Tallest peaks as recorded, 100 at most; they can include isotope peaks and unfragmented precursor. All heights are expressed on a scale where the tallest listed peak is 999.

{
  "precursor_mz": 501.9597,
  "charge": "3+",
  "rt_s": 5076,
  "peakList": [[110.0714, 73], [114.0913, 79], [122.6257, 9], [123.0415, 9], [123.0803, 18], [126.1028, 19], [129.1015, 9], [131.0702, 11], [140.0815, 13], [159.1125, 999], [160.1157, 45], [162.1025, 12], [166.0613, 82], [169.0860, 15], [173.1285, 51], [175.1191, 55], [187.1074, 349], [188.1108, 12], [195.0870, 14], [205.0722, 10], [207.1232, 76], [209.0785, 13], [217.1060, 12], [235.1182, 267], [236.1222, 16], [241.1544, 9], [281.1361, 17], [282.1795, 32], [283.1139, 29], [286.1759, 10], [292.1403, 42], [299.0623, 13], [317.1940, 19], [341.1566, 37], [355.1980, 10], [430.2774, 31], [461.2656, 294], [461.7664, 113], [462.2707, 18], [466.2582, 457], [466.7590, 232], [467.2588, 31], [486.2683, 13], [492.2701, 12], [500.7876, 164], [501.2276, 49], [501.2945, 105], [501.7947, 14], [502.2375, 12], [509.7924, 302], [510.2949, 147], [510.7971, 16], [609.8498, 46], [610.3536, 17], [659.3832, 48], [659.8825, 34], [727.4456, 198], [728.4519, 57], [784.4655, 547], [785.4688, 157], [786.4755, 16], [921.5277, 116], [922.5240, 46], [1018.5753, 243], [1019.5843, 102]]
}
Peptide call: SVVSIPHGPSIIAAR
Posterior probability: 0.99
Calculated mass: 1502.8569 Da | Error: +0.2 ppm | Intensity explained: 74% | Backbone bonds with an ion: 9 of 14 | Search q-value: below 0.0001 | Protein: Fructose-bisphosphate aldolase 1, chloroplastic (ALDCHL, Q42690) | Organism: Chlamydomonas reinhardtii | Observed mass: 1502.857 Da
Marked peaks: immonium H at 110.0714 | a2 at 159.1125 | a2 iso1 at 160.1157 | y1 at 175.1191 | b2 at 187.1074 | b2 iso1 at 188.1108 | int. HG at 195.0870 | int. PH-CO at 207.1232 | int. PH at 235.1182 | int. PH iso1 at 236.1222 | b3 at 286.1759 | int. PHG at 292.1403 | y3 at 317.1940 | b4-H2O at 355.1980 | y4 at 430.2774 | y9^2 at 461.2656 | y9^2 iso1 at 461.7664 | y9^2 iso2 at 462.2707 | y10^2 at 509.7924 | y10^2 iso1 at 510.2949 | y10^2 iso2 at 510.7971 | y12^2 at 609.8498 | y12^2 iso1 at 610.3536 | y13^2 at 659.3832 | y13^2 iso1 at 659.8825 | y7 at 727.4456 | y7 iso1 at 728.4519 | y8 at 784.4655 | y8 iso1 at 785.4688 | y8 iso2 at 786.4755 | y9 at 921.5277 | y9 iso1 at 922.5240 | y10 at 1018.5753 | y10 iso1 at 1019.5843

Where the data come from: Origin (species): Chlamydomonas reinhardtii. Conditions of this sample: material: soluble secretome of mating gametes; extract: SDS-PAGE gel slice, tryptic digest. The sample was digested using trypsin. The mass spectrometer was Orbitrap Fusion.